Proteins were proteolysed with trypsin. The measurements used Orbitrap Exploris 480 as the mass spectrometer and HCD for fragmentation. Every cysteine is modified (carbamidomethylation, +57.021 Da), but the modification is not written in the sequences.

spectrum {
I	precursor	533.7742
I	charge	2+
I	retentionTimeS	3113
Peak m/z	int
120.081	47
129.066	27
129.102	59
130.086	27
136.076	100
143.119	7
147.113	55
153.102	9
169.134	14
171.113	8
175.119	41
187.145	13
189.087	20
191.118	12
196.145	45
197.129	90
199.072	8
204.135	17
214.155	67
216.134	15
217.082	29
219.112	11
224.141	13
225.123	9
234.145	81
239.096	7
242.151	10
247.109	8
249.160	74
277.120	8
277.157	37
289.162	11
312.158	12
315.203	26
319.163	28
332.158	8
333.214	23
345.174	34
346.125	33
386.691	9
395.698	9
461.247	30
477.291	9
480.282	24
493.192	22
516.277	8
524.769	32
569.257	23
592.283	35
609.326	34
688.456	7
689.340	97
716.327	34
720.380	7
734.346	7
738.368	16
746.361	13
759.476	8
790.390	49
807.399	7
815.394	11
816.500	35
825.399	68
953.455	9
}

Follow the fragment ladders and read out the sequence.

Precursor: m/z 533.7742; charge: 2+; neutral mass: 1065.534 Da.

y series, read from the C-terminus, starting from water plus a proton (19.018):
y1 147.113: +128.095 = K
y2 234.145: +87.032 = S
y3 333.214: +99.069 = V
y4 480.282: +147.068 = F
y5 609.326: +129.044 = E
y6 738.368: +129.042 = E
y7 825.399: +87.031 = S
From the last y ion up to MH+: 241.14 = a gap that could be L/I + Q

What the steps support is (241.14 Da)SEEFVSK; they leave the rest open.

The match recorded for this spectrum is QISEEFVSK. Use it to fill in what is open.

QI weighs 241.143, for the gap of 241.14.
Its calculated mass is 1065.534 Da, and the precursor gives 1065.534.

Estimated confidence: 0.99
Annotation: 147.11 y1, 234.15 y2, 333.21 y3, 480.28 y4, 609.33 y5, 738.37 y6, 825.40 y7, 242.15 b2, 129.10 y1-18, 130.09 y1-17, 216.13 y2-18, 315.20 y3-18, 224.14 b2-18, 225.12 b2-17, 312.16 b3-17, 569.26 b5-18, 716.33 b6-18, 815.39 b7-18, 214.16 a2, 524.77 prec-18^2+, 346.13 internal SEE, 493.19 internal SEEF, 120.08 immonium F